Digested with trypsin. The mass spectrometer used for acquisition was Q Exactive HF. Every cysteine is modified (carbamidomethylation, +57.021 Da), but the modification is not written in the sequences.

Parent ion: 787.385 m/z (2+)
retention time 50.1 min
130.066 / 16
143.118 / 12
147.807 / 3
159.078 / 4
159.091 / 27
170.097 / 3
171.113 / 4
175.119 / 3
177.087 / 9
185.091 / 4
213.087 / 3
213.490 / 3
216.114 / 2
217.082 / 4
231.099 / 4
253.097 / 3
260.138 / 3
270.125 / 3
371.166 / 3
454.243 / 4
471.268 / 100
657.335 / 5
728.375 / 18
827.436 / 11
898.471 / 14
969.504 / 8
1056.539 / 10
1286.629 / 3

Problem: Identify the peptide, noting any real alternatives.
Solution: WTTESAAVAADPAAGR (high)

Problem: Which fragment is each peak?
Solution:
* 175.119 = y1+
* 471.268 = y5+
* 657.335 = y7+
* 728.375 = y8+
* 827.436 = y9+
* 898.471 = y10+
* 969.504 = y11+
* 1056.539 = y12+
* 1286.629 = y14+
* 454.243 = y5-NH3+
* 270.125 = b2-H2O+
* 371.166 = b3-H2O+
* 260.138 = a2+
* 143.118 = int(AV-CO)
* 171.113 = int(AV)
* 185.091 = int(DP-CO)
* 213.087 = int(DP)
* 217.082 = int(ES)
* 231.099 = int(TE)
* 159.091 = Imm-W

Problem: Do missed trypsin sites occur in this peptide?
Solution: No, none.

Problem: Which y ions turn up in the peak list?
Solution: y1, y5, y7, y8, y9, y10, y11, y12 and y14.

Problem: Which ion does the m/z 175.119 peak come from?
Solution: m/z 175.119 = y1+; the last residue (R), charge 1+.